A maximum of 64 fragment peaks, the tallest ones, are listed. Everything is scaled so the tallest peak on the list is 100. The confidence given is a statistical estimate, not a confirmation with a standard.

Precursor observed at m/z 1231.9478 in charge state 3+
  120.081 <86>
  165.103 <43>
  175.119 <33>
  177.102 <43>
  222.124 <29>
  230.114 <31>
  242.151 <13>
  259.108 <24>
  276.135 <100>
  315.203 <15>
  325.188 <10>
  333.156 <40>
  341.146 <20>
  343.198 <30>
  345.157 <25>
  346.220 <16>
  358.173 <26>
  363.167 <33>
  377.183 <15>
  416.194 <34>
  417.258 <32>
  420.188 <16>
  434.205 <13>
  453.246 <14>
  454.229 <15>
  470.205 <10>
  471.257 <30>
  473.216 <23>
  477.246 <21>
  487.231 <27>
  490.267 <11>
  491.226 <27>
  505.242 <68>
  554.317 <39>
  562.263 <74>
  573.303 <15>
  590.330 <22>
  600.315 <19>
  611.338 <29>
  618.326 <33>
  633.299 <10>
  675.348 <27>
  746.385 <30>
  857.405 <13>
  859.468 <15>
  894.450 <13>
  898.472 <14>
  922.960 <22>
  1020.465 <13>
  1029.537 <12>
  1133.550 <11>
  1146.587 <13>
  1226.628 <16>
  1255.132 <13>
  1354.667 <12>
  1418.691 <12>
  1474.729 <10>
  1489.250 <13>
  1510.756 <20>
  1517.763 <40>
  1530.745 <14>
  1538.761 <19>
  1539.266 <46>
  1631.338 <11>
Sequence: FQSAAIGALQEASEAYLVGLFEDTN(deam)LC(cam)AIHAKRV
Confidence: 0.80
Close rivals: FQSAAIGALQ(deam)EASEAYLVGLFEDTNLC(cam)AIHAKRV, 0.05
Localization is not certain.
Protein match: Histone H3.3 (H3-3A, P84243)
Protein positions: 85-118
Organism: Homo sapiens
Marked peaks for the leading candidate:
mz,ion
120.08,imm. F
230.11,internal SAA
242.15,internal AIG
259.11,b2-NH3
276.14,b2
343.20,internal SAAI
345.16,b3-H2O
358.17,internal QSAA
363.17,b3
416.19,b4-H2O
434.21,b4
477.25,a5
487.23,b5-H2O
505.24,b5
590.33,a6
600.32,b6-H2O
618.33,b6
675.35,b7
746.39,b8
859.47,b9
1474.73,b15

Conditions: The sample derives from Homo sapiens. Fragmentation was carried out by HCD.